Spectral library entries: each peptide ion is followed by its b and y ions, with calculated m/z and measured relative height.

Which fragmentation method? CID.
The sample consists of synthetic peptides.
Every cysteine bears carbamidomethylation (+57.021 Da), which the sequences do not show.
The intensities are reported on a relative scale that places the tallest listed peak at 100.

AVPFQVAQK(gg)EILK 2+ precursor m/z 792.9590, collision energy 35
373.2809 : 4.0 (y3)
472.2822 : 2.0 (y7²⁺)
502.3235 : 2.0 (y4)
543.2925 : 2.0 (b5)
585.8457 : 1.0 (y9²⁺)
642.3610 : 2.0 (b6)
707.9062 : 100.0 (y11²⁺)
744.4614 : 3.0 (y5)
872.5200 : 3.0 (y6)
943.5571 : 8.0 (y7)
1042.6255 : 4.0 (y8)
1170.6841 : 2.0 (y9)
1414.8053 : 1.0 (y11)
1438.8053 : 1.0 (b12)

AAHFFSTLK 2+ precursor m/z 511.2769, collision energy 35
280.1404 : 9.0 (b3)
427.2088 : 4.0 (b4)
438.2242 : 1.0 (b8²⁺)
440.2398 : 100.0 (y7²⁺)
448.2766 : 3.0 (y4)
475.7584 : 8.0 (y8²⁺)
574.2772 : 2.0 (b5)
595.3450 : 10.0 (y5)
742.4134 : 25.0 (y6)
875.4410 : 3.0 (b8)
879.4723 : 3.0 (y7)

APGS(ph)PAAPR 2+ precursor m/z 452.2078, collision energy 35
169.0972 : 7.0 (b2)
175.1190 : 12.0 (y1)
226.1186 : 7.0 (b3)
256.1530 : 2.0 (y5²⁺)
272.1717 : 32.0 (y2)
339.6522 : 5.0 (y6²⁺)
343.2088 : 14.0 (y3)
368.1629 : 10.0 (y7²⁺)
393.1170 : 8.0 (b4)
414.2459 : 35.0 (y4)
416.6893 : 100.0 (y8²⁺)
490.1697 : 10.0 (b5)
511.2987 : 81.0 (y5)
561.2068 : 11.0 (b6)
632.2440 : 8.0 (b7)
678.2971 : 4.0 (y6)
735.3185 : 13.0 (y7)
832.3713 : 2.0 (y8)

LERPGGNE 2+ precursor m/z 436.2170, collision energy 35
148.0604 : 9.0 (y1)
243.1339 : 38.0 (b2)
262.1034 : 5.0 (y2)
305.6690 : 2.0 (b6²⁺)
319.1248 : 2.0 (y3)
362.6905 : 37.0 (b7²⁺)
376.1463 : 2.0 (y4)
379.6750 : 4.0 (y7²⁺)
399.2350 : 100.0 (b3)
473.1991 : 89.0 (y5)
553.3093 : 5.0 (b5)
610.3307 : 9.0 (b6)
629.3002 : 75.0 (y6)
724.3737 : 34.0 (b7)
758.3428 : 11.0 (y7)

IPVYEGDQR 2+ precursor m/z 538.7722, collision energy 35
211.1441 : 6.0 (b2)
303.1775 : 60.0 (y2)
310.2125 : 5.0 (b3)
433.7038 : 3.0 (y7²⁺)
473.2758 : 4.0 (b4)
475.2259 : 11.0 (y4)
482.2302 : 100.0 (y8²⁺)
602.3184 : 5.0 (b5)
604.2686 : 15.0 (y5)
767.3318 : 35.0 (y6)
774.3668 : 52.0 (b7)
866.4003 : 22.0 (y7)
963.4531 : 8.0 (y8)

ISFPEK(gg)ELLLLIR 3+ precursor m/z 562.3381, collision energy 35
175.1190 : 4.0 (y1)
201.1234 : 5.0 (b2)
257.6892 : 3.0 (y4²⁺)
288.2030 : 29.0 (y2)
314.2312 : 6.0 (y5²⁺)
348.1918 : 8.0 (b3)
370.7733 : 5.0 (y6²⁺)
401.2871 : 70.0 (y3)
408.7162 : 1.0 (b6²⁺)
445.2445 : 3.0 (b4)
473.2375 : 5.0 (b7²⁺)
514.3712 : 100.0 (y4)
529.7795 : 27.0 (b8²⁺)
556.3635 : 3.0 (y8²⁺)
574.2871 : 10.0 (b5)
586.3215 : 62.0 (b9²⁺)
620.8848 : 2.0 (y9²⁺)
627.4552 : 52.0 (y5)
642.8635 : 66.0 (b10²⁺)
669.4112 : 41.0 (y10²⁺)
699.4056 : 41.0 (b11²⁺)
740.5392 : 8.0 (y6)
742.9454 : 35.0 (y11²⁺)
755.9476 : 4.0 (b12²⁺)
786.4614 : 28.0 (y12²⁺)
816.4250 : 3.0 (b6)
869.5818 : 2.0 (y7)
945.4677 : 7.0 (b7)
1058.5516 : 8.0 (b8)
1171.6357 : 3.0 (b9)

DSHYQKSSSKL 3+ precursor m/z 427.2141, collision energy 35
132.1019 : 15.1 (y1)
203.0663 : 9.1 (b2)
252.0979 : 6.1 (b4²⁺)
260.1969 : 12.1 (y2)
261.1501 : 15.1 (y5²⁺)
316.1272 : 18.2 (b5²⁺)
325.1976 : 24.2 (y6²⁺)
340.1252 : 27.3 (b3)
347.2289 : 21.2 (y3)
380.1747 : 21.2 (b6²⁺)
389.2269 : 100.0 (y7²⁺)
434.2609 : 12.1 (y4)
467.2067 : 9.1 (b8²⁺)
470.7585 : 27.3 (y8²⁺)
503.1885 : 24.2 (b4)
510.7227 : 12.1 (b9²⁺)
521.2930 : 48.5 (y5)
539.2880 : 48.5 (y9²⁺)
574.7702 : 96.9 (b10²⁺)
582.8040 : 36.3 (y10²⁺)
631.2471 : 30.3 (b5)
649.3879 : 6.1 (y6)
759.3420 : 9.1 (b6)

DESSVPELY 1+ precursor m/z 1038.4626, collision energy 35
518.2093 : 2.0 (b5)
521.2606 : 100.0 (y4)
620.3290 : 2.0 (y5)
707.3610 : 1.0 (y6)
744.3046 : 3.0 (b7)
794.3931 : 3.0 (y7)
857.3887 : 26.0 (b8)

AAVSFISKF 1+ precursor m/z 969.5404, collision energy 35
294.1812 : 6.0 (y2)
329.1819 : 10.0 (b4)
381.2133 : 23.0 (y3)
476.2504 : 61.0 (b5)
494.2973 : 30.0 (y4)
589.3344 : 100.0 (b6)
641.3657 : 24.0 (y5)
676.3665 : 59.0 (b7)
728.3978 : 52.0 (y6)
804.4614 : 53.0 (b8)
827.4662 : 22.0 (y7)
898.5033 : 3.0 (y8)

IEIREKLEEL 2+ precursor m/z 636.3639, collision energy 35
243.1339 : 31.0 (b2)
261.1445 : 4.0 (y2)
356.2180 : 2.0 (b3)
385.2320 : 3.0 (b6²⁺)
390.1871 : 4.0 (y3)
441.7740 : 7.0 (b7²⁺)
458.7585 : 28.0 (y7²⁺)
503.2711 : 4.0 (y4)
506.2953 : 30.0 (b8²⁺)
512.3191 : 10.0 (b4)
515.3006 : 100.0 (y8²⁺)
570.8166 : 57.0 (b9²⁺)
579.8219 : 59.0 (y9²⁺)
641.3617 : 4.0 (b5)
760.4087 : 3.0 (y6)
769.4567 : 35.0 (b6)
882.5407 : 27.0 (b7)
916.5098 : 4.0 (y7)
1011.5833 : 32.0 (b8)
1029.5939 : 10.0 (y8)
1140.6259 : 2.0 (b9)
1158.6365 : 2.0 (y9)

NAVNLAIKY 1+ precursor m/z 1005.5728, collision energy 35
285.1557 : 2.7 (b3)
310.1761 : 4.0 (y2)
399.1987 : 5.3 (b4)
423.2602 : 6.7 (y3)
494.2973 : 20.0 (y4)
512.2827 : 24.0 (b5)
583.3198 : 70.7 (b6)
607.3813 : 12.0 (y5)
696.4039 : 100.0 (b7)
721.4243 : 25.3 (y6)
820.4927 : 12.0 (y7)
824.4988 : 13.3 (b8)
891.5298 : 5.3 (y8)

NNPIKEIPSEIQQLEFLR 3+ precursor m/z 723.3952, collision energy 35
229.0931 : 3.0 (b2)
284.1661 : 2.0 (b5²⁺)
288.2030 : 8.0 (y2)
326.1459 : 2.0 (b3)
339.2027 : 3.0 (y5²⁺)
348.6874 : 2.0 (b6²⁺)
403.2320 : 4.0 (y6²⁺)
405.2294 : 2.0 (b7²⁺)
435.2714 : 45.0 (y3)
439.2299 : 6.0 (b4)
453.7558 : 5.0 (b8²⁺)
467.2613 : 7.0 (y7²⁺)
497.2718 : 3.0 (b9²⁺)
523.8033 : 10.0 (y8²⁺)
561.7931 : 17.0 (b10²⁺)
564.3140 : 52.0 (y4)
567.3250 : 5.0 (b5)
588.3246 : 9.0 (y9²⁺)
618.3351 : 35.0 (b11²⁺)
631.8406 : 11.0 (y10²⁺)
677.3981 : 44.0 (y5)
680.3670 : 55.0 (y11²⁺)
682.3644 : 37.0 (b12²⁺)
696.3675 : 26.0 (b6)
736.9090 : 4.0 (y12²⁺)
746.3937 : 25.0 (b13²⁺)
801.4303 : 7.0 (y13²⁺)
802.9358 : 71.0 (b14²⁺)
805.4567 : 38.0 (y6)
809.4516 : 56.0 (b7)
865.4778 : 7.0 (y14²⁺)
867.4570 : 80.0 (b15²⁺)
906.5043 : 5.0 (b8)
922.0198 : 4.0 (y15²⁺)
933.5153 : 42.0 (y7)
940.9913 : 32.0 (b16²⁺)
970.5462 : 53.0 (y16²⁺)
993.5364 : 8.0 (b9)
997.5333 : 100.0 (b17²⁺)
1027.5676 : 3.0 (y17²⁺)
1046.5994 : 6.0 (y8)
1122.5790 : 13.0 (b10)
1175.6418 : 2.0 (y9)
1235.6631 : 9.0 (b11)
1262.6740 : 2.0 (y10)
1359.7267 : 2.0 (y11)
1363.7216 : 3.0 (b12)

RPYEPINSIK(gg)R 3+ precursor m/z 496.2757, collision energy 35
175.1190 : 9.0 (y1)
209.1159 : 1.0 (b3²⁺)
254.1611 : 5.0 (b2)
265.6741 : 4.0 (y3²⁺)
273.6372 : 2.0 (b4²⁺)
309.1901 : 11.0 (y4²⁺)
322.1635 : 43.0 (b5²⁺)
366.2116 : 56.0 (y5²⁺)
378.7056 : 19.0 (b6²⁺)
417.2568 : 64.0 (y2)
422.7536 : 3.0 (y6²⁺)
435.7271 : 20.0 (b7²⁺)
471.2800 : 43.0 (y7²⁺)
479.2431 : 38.0 (b8²⁺)
530.3409 : 32.0 (y3)
535.8013 : 15.0 (y8²⁺)
546.2671 : 75.0 (b4)
617.3729 : 48.0 (y4)
643.3198 : 56.0 (b5)
656.8541 : 11.0 (b10²⁺)
731.4158 : 100.0 (y5)
756.4039 : 46.0 (b6)
844.4999 : 6.0 (y6)
870.4468 : 5.0 (b7)
941.5527 : 1.0 (y7)
957.4789 : 4.0 (b8)
1070.5629 : 2.0 (b9)